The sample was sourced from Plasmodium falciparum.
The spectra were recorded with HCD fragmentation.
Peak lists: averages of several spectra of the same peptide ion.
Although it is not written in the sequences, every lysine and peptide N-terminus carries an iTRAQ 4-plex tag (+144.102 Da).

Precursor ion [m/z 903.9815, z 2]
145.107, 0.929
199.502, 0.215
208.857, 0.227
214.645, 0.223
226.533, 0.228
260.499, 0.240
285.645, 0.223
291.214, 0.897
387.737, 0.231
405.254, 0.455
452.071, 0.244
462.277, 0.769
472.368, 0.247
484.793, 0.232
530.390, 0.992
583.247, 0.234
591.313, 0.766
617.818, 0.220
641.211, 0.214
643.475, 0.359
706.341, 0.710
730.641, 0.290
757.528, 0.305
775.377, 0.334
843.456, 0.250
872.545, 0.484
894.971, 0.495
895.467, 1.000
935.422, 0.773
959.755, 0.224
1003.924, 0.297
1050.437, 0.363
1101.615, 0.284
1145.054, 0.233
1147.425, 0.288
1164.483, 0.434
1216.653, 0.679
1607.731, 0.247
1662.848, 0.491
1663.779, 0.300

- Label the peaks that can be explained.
  291.214 y1 +K; 405.254 y2 +N; 462.277 y3 +G; 591.313 y4 +E; 706.341 y5 +D; 935.422 y7 +ND; 1050.437 y8 +D; 1164.483 y9 +N; 775.377 y11++ +KL; 530.390 b2 +IK; 643.475 b3 +L; 757.528 b4 +N; 872.545 b5 +D; 1101.615 b7 +ND; 1216.653 b8 +D; 1147.425 y9-NH3; 484.793 b6-H2O++; 894.971 precursor-H2O++; 895.467 precursor-NH3++; 145.107 cleaved tag

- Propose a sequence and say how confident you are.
  IKLNDNDDEGNK
Match confidence: confident, 99%

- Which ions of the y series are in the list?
  y1, y2, y3, y4, y5, y7, y8, y9 and y11.

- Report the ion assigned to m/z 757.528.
  m/z 757.528 is due to b4, that is, the first 4 residues (IKLN), charge 1+.

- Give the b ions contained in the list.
  b2, b3, b4, b5, b7 and b8.